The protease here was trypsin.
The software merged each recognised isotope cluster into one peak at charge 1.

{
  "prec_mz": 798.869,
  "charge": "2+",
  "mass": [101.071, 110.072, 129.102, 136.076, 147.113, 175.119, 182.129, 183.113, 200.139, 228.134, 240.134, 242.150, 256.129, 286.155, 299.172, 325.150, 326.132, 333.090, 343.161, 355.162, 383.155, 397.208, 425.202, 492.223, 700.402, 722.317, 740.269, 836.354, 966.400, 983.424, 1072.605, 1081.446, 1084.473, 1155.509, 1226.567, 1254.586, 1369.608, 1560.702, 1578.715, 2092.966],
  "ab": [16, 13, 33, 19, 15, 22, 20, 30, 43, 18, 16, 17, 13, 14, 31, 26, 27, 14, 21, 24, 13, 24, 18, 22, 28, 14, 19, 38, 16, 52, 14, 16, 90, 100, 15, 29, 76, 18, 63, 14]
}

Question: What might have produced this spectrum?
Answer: QVDVATFNTEGMER
Certainty: confident

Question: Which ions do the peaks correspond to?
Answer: 1155.509 is y10, 1084.473 is y9, 1369.608 is y12, 983.424 is y8, 200.139 is a2, 836.354 is y7, 1254.586 is y11, 326.132 is b3-NH3, 325.150 is b3-H2O, 492.223 is y4, 175.119 is y1, 343.161 is b3, 425.202 is b4-NH3, 228.134 is b2, 966.400 is y8-NH3, 101.071 is a1, 722.317 is y6